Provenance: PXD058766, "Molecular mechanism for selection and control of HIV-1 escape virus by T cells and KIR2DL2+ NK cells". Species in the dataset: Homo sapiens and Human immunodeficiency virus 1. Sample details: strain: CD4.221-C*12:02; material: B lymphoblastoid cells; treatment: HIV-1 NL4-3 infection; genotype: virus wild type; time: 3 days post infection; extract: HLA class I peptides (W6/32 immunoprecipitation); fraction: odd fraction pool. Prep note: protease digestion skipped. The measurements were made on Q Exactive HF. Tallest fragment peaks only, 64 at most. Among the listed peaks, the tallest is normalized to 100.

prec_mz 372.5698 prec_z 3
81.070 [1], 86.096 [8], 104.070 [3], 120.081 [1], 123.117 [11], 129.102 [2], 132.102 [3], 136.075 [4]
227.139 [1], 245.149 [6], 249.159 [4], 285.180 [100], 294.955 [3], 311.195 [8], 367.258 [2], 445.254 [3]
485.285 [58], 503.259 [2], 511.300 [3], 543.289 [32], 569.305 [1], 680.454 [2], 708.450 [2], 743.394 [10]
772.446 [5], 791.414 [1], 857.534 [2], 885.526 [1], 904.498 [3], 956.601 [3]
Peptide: YIKNPRIVL (highly likely)
PTMs: none
Monoisotopic mass: 1114.6863 Da
Share of listed intensity explained: 9%
Bonds covered: 3 of 8
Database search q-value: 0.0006
From protein: T-complex protein 1 subunit gamma (CCT3, P49368)
Residues: 232-240
Order not shown by the fragments: Y1-R6
Annotated peaks: 86.096 is imm L/I; 132.102 is y1; 136.075 is imm Y; 249.159 is a2; 772.446 is b6; 857.534 is a7; 885.526 is b7